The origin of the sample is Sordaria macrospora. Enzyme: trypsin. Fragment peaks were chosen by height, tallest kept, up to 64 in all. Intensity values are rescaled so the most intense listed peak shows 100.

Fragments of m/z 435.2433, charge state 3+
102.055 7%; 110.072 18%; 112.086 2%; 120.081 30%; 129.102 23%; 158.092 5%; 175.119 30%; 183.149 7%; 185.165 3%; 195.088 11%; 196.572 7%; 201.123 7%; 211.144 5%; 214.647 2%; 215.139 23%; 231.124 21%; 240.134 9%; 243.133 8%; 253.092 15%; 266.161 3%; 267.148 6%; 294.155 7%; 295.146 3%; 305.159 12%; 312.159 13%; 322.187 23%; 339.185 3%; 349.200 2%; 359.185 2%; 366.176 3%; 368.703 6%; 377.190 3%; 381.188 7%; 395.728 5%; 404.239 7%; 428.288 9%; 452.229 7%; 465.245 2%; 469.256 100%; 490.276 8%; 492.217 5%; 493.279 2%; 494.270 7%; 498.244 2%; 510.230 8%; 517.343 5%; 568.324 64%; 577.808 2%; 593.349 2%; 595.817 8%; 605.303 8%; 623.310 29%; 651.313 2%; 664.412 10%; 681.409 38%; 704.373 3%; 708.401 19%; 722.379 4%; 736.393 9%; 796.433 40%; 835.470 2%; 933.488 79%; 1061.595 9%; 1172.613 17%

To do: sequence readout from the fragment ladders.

Precursor record: m/z 435.2433 | charge 3+ | neutral mass 1302.708 Da.

We read the y series from the C-terminus, starting from water plus a proton (19.018):
y1 175.119: +156.101 = R
y2 322.187: +147.068 = F
y3 469.256: +147.069 = F
y4 568.324: +99.068 = V
y5 681.409: +113.085 = L/I
y6 796.433: +115.024 = D
y7 933.488: +137.055 = H
y8 1061.595: +128.107 = K
Last y -> MH+ (whole peptide): 242.12 = possibly E + L/I, or K + N, or N + Q

Starting from a proton (1.007), the b series reads from the N-terminus:
b2 243.133: +242.126 = possibly E + L/I, or K + N
b 623.310: +380.177 = an unresolved gap
b 736.393: +113.083 = L/I
b 835.470: +99.077 = V
From: last b ion; to: whole peptide (MH+ - H2O); difference: 450.23 = an unresolved gap

The steps fix {242.126}KHDLVFFR, where a mass stands for residues that they leave open. I and L are not distinguished.

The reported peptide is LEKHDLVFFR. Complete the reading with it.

242.126 = LE (calculated 242.127)
Its calculated mass is 1302.708 Da, and the precursor gives 1302.708.

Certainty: 99%
Peak labels:
y(1)	175.119
y(2)	322.187
y(3)	469.256
y(4)	568.324
y(5)	681.409
y(6)	796.433
y(7)	933.488
y(8)	1061.595
y(9)++	595.817
b(2)	243.133
b(5)	623.310
b(5)++	312.159
b(6)	736.393
b(6)++	368.703
b(7)	835.470
y(1)-NH3	158.092
y(2)-NH3	305.159
y(3)-NH3	452.229
y(9)-H2O	1172.613
b(4)-H2O	490.276
b(5)-H2O	605.303
a(2)	215.139
a(6)	708.401
int HD	253.092
int KH	266.161
int FF-CO	267.148
int FF	295.146
int HDL	366.176
int KHD	381.188
int HDLV	465.245
int KHDL	494.270
int EKHD	510.230
Imm-E	102.055
Imm-H	110.072
Imm-R-NH3	112.086
Imm-F	120.081